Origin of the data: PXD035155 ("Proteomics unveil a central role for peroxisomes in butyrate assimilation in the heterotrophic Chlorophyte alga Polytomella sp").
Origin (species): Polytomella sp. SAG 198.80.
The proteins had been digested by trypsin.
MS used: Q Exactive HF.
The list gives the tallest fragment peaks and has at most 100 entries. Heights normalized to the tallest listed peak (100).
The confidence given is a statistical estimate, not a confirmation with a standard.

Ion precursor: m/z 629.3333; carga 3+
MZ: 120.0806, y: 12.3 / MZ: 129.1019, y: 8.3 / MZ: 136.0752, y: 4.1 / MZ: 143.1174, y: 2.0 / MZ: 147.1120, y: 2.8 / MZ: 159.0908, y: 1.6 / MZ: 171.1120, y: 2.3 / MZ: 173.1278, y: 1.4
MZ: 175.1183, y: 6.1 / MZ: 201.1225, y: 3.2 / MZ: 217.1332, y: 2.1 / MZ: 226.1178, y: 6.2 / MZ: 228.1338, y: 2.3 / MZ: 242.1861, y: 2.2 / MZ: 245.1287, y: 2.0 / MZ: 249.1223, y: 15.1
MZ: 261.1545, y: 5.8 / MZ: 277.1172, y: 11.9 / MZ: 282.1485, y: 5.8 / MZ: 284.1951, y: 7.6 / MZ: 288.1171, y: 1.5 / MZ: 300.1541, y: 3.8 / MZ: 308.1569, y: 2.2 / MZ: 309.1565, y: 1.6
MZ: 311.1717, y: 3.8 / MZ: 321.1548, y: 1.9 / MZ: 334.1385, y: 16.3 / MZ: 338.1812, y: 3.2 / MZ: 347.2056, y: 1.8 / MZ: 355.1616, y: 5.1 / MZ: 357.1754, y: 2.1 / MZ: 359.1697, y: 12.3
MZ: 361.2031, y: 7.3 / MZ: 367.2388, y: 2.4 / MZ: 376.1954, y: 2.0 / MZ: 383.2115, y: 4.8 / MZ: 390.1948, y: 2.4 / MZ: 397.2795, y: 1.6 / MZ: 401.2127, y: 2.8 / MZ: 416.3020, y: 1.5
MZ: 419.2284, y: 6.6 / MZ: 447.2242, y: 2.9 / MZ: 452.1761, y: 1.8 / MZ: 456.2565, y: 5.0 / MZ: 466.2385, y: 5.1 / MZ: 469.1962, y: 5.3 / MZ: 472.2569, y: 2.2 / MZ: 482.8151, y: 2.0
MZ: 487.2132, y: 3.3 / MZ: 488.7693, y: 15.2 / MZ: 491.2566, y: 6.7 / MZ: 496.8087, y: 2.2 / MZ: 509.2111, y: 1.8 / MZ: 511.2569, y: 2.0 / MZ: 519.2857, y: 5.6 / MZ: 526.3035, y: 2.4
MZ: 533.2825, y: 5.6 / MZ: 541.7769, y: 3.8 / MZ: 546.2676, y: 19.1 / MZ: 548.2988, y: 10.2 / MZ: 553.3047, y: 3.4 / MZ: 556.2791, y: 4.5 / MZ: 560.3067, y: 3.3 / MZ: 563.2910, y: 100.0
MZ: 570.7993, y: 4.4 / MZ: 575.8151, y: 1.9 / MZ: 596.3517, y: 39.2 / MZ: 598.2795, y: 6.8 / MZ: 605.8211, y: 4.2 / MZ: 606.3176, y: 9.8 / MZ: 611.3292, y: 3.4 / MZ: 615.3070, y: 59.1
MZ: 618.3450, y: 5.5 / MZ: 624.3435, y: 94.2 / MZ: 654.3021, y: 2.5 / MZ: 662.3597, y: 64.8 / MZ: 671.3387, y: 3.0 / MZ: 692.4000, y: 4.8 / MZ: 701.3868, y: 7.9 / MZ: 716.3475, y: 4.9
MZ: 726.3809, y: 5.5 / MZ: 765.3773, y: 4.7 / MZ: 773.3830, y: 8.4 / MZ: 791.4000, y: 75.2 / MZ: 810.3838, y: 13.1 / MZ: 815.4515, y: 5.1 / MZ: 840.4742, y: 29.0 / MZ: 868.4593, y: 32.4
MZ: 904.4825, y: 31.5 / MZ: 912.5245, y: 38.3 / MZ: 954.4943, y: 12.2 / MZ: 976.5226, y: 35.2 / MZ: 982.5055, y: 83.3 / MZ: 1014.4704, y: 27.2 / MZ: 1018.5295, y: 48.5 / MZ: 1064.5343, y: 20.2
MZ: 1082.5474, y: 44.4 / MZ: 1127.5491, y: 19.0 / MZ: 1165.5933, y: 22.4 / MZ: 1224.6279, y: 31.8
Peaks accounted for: 175.1183 y1, 338.1812 y2, 466.2385 y3, 563.2910 y4, 282.1485 y4++, 662.3597 y5, 791.4000 y6, 904.4825 y7, 1018.5295 y8, 1165.5933 y9, 456.2565 b4, 553.3047 b5, 624.3435 b6, 361.2031 b7++, 868.4593 b8, 982.5055 b9, 548.2988 b10++, 1224.6279 b11, 321.1548 y2-NH3, 546.2676 y4-NH3, 773.3830 y6-H2O, 596.3517 a6, 840.4742 a8, 217.1332 int. PF-CO, 226.1178 int. PQ, 228.1338 int. NL, 245.1287 int. PF, 355.1616 int. EGPA, 357.1754 int. NLE, 359.1697 int. PFN, 472.2569 int. PFNL, 120.0806 imm(F), 136.0752 imm(Y)
Top hit: IREGPAPFNLEVPQYR
Est. probability: 99%
Could also be: none found
Modified residues: none | Chemical formula: C86H132N24O24 | Calculated mass: 1884.9846 Da | Precursor error: -3.5 ppm | Explained intensity: 59% | Bond coverage: 12 of 15 | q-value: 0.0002 | Protein: Cytochrome b-c1 complex subunit Rieske, mitochondrial (PPAR00522_LOCUS325, A0A7S0UN45) | Protein positions: 228-243 | Precursor neutral mass: 1884.978 Da | Residues whose order the peaks leave open: I1-G4